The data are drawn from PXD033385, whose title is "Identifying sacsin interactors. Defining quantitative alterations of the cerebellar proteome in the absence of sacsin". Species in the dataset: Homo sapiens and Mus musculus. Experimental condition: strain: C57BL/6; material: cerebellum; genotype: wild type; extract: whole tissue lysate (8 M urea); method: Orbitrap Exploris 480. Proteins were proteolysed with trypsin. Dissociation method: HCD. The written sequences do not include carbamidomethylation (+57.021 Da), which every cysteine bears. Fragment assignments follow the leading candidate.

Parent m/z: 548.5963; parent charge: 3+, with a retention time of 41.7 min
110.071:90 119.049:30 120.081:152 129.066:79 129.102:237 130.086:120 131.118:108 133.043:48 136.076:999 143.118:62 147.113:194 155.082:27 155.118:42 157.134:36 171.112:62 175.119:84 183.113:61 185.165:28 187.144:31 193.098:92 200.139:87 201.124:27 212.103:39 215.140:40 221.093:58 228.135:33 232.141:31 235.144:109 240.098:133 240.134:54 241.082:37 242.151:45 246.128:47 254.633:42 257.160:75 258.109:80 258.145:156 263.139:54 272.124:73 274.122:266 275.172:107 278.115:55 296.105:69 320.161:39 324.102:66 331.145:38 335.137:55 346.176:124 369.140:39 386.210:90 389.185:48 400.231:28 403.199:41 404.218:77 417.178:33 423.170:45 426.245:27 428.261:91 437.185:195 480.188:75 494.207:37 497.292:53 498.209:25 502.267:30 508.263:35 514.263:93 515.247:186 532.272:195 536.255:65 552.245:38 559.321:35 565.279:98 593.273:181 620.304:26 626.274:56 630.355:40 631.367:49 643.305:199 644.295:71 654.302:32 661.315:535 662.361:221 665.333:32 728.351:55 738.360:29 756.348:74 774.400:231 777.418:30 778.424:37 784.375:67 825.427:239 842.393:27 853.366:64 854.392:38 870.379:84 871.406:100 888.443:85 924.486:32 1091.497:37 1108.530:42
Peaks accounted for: 147.113: y1 | 275.172: y2 | 404.218: y3 | 532.272: y4 | 661.315: y5 | 774.400: y6 | 888.443: y7 | 1108.530: y9 | 274.122: b2 | 437.185: b3 | 536.255: b4 | 593.273: b5 | 870.379: b7 | 129.102: y1-H2O | 130.086: y1-NH3 | 257.160: y2-H2O | 258.145: y2-NH3 | 514.263: y4-H2O | 515.247: y4-NH3 | 643.305: y5-H2O | 644.295: y5-NH3 | 1091.497: y9-NH3 | 246.128: a2 | 508.263: a4 | 565.279: a5 | 842.393: a7 | 193.098: int(GY-CO) | 200.139: int(NI-CO) | 221.093: int(GY) | 228.135: int(NI) | 235.144: int(YV-CO) | 240.098: int(EQ-H2O) | 258.109: int(EQ) | 263.139: int(YV) | 278.115: int(YN) | 296.105: int(CY-CO) | 320.161: int(YVG) | 324.102: int(CY) | 335.137: int(GYN) | 423.170: int(CYV) | 480.188: int(CYVG) | 133.043: imm C(cam) | 136.076: imm Y
Top candidate: LCYVGYNIEQEQK (confident)
Modifications: only the fixed ones | Formula: C72H110N18O24S | Error: +0.6 ppm | Bond coverage: 11 of 12